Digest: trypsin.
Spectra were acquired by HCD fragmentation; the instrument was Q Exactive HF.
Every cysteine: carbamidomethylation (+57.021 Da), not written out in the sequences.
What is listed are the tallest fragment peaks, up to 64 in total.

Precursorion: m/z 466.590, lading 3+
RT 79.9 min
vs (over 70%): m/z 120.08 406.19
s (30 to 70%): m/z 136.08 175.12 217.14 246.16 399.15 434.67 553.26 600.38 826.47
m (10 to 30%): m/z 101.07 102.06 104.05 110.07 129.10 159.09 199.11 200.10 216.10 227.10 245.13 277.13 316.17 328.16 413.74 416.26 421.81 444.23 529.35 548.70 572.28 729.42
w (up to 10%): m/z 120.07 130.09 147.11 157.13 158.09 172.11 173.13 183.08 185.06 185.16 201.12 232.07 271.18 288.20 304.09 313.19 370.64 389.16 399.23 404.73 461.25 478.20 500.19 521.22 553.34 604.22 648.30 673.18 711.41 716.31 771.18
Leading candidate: MLAQQPEAIQLR
Match confidence: 0.99
Modifications: none
Chemical formula: C60H104N18O18S
Monoisotopic mass: 1396.7497 Da
Intensity explained: 38%
Bond coverage: 10 of 11
Observed mass: 1396.748 Da
Peak identities: 101.07: immonium Q; 102.06: immonium E; 104.05: immonium M; 158.09: y1-NH3+; 175.12: y1+; 217.14: a2+; 245.13: b2+; 271.18: y2-NH3+; 288.20: y2+; 313.19: internal-LAQ; 316.17: b3+; 328.16: internal-AQQ; 399.23: y3-NH3+; 404.73: y7-H2O++; 413.74: y7++; 416.26: y3+; 444.23: b4+; 529.35: y4+; 572.28: b5+; 600.38: y5+; 711.41: y6-H2O+; 729.42: y6+; 826.47: y7+